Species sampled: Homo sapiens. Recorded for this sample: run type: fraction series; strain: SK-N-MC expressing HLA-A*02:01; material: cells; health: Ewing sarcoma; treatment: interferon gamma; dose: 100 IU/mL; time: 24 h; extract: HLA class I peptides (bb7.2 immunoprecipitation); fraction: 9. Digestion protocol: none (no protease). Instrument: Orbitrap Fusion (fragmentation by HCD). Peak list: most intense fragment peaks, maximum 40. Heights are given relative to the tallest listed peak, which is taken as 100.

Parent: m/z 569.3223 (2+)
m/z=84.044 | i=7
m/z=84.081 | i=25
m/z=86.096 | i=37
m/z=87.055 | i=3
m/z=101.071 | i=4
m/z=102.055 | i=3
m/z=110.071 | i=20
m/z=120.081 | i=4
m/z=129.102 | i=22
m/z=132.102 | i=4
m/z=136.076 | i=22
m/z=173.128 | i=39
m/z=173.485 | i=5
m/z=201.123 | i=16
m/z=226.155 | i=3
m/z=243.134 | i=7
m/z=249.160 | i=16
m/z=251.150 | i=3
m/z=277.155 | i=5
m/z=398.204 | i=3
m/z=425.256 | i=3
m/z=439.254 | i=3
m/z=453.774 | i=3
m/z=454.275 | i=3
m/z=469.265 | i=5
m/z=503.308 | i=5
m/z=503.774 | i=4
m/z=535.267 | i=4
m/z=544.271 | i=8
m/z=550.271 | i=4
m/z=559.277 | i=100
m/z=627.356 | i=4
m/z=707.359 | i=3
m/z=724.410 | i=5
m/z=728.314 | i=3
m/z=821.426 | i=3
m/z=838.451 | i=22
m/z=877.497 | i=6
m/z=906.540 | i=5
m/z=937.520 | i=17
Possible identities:
1. SLVNGRLHEL | 0.99
Matched intensity: 46%; Bond coverage: 7 of 9; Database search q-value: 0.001; Organism: Homo sapiens; Residues whose order the peaks leave open: S1-L2, G5-R6
Interpreted peaks:
- 84.044: imm E-H2O
- 86.096: imm L/I
- 87.055: imm N
- 102.055: imm E
- 110.071: imm H
- 132.102: y1
- 173.128: a2
- 201.123: b2
- 243.134: y2-H2O
- 251.150: internal-LH
- 398.204: y3
- 439.254: b8++
- 469.265: y8++
- 503.774: b9++
- 627.356: b6
- 724.410: y6
- 821.426: y7-NH3
- 838.451: y7
- 877.497: b8
- 937.520: y8